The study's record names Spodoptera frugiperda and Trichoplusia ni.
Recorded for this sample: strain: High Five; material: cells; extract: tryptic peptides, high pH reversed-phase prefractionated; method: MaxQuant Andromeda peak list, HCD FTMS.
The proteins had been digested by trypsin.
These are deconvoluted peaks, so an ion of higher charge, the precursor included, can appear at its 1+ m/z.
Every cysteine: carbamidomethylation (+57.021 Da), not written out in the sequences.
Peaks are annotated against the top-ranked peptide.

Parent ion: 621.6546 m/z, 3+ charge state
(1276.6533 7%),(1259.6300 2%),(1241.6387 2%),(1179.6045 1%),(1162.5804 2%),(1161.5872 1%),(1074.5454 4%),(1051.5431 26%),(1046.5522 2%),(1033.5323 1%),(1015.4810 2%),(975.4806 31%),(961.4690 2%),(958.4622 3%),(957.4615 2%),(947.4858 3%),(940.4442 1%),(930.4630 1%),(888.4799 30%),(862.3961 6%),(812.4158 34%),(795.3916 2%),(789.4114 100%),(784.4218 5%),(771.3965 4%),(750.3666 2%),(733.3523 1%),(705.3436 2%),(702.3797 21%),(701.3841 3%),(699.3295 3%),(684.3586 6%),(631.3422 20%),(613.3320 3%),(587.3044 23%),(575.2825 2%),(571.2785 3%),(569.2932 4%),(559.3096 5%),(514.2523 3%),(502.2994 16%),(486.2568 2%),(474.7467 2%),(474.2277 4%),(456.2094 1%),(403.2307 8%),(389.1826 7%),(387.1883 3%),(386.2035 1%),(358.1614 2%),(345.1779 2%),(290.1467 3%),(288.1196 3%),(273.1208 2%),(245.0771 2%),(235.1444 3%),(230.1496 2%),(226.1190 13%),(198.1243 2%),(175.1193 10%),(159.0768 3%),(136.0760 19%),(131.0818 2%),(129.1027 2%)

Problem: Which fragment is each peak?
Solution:
131.0818: internal-SA-CO
136.0760: imm. Y
159.0768: internal-SA
175.1193: y1
198.1243: internal-PQ-CO
226.1190: internal-PQ
230.1496: b2
245.0771: internal-DE
273.1208: y2-NH3
288.1196: internal-SAE
290.1467: y2
345.1779: b3
358.1614: internal-DEI
386.2035: y3-NH3
387.1883: internal-VSAE
389.1826: internal-PQY
403.2307: y3
456.2094: b4-H2O
486.2568: internal-KDEI
502.2994: y4
559.3096: a5
569.2932: b5-H2O
575.2825: internal-PQYVS
587.3044: b5
613.3320: y5-H2O
631.3422: y5
684.3586: b6
702.3797: y6
771.3965: y7-H2O
784.4218: a7
789.4114: y7
795.3916: b7-NH3
812.4158: b7
888.4799: y8
947.4858: a8
957.4615: b8-H2O
958.4622: b8-NH3
975.4806: b8
1033.5323: y9-H2O
1046.5522: a9
1051.5431: y9
1074.5454: b9
1161.5872: b10
1162.5804: y10-NH3
1179.6045: y10
1259.6300: y11-NH3
1276.6533: y11

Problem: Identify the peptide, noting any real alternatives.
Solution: TKDEIPQYVSAEVIDR [secure]

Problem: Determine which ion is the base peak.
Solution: Peak m/z 789.4114 -> y7: the last 7 residues (SAEVIDR), charge 1+.

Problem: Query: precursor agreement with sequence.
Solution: From the calculated m/z, 621.6547, an error of -0.1 ppm follows.